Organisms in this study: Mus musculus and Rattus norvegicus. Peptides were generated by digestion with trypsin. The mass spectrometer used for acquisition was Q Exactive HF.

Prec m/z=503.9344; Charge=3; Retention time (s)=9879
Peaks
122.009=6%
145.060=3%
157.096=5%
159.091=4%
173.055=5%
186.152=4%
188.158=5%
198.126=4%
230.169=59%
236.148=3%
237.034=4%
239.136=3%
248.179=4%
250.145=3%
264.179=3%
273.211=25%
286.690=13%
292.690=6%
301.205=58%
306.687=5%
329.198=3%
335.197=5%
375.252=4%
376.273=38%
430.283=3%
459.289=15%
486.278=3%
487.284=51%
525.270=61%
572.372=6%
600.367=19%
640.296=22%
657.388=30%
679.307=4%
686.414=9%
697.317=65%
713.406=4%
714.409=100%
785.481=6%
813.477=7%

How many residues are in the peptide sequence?
It contains 10 residues.

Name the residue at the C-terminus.
Lysine, symbol K.

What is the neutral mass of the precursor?
The calculation (m/z − 1.00728) × 3 returns 1508.781 Da.

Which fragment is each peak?
- 376.273: y1 +K[TMT6plex]
- 525.270: y2 +C[Methylthio]
- 640.296: y3 +D
- 697.317: y4 +G
- 301.205: b1 +[TMT6plex]-A
- 487.284: b2 +W
- 600.367: b3 +I
- 657.388: b4 +G
- 714.409: b5 +G
- 813.477: b6 +V
- 679.307: y4-H2O
- 273.211: a1
- 459.289: a2
- 572.372: a3
- 686.414: a5
- 785.481: a6
- 145.060: internal-GD-CO
- 157.096: internal-GV
- 173.055: internal-GD
- 159.091: imm W
- 230.169: intact tag

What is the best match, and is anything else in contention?
  [TMT6plex]-AWIGGVGDC[Methylthio]K[TMT6plex] 99%

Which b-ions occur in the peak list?
b1, b2, b3, b4, b5 and b6.

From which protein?
Branched-chain-amino-acid aminotransferase, mitochondrial (Bcat2, O35855, Mus musculus), residues 221 to 230; it is shared, with other genes numbering 2.

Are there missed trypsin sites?
No.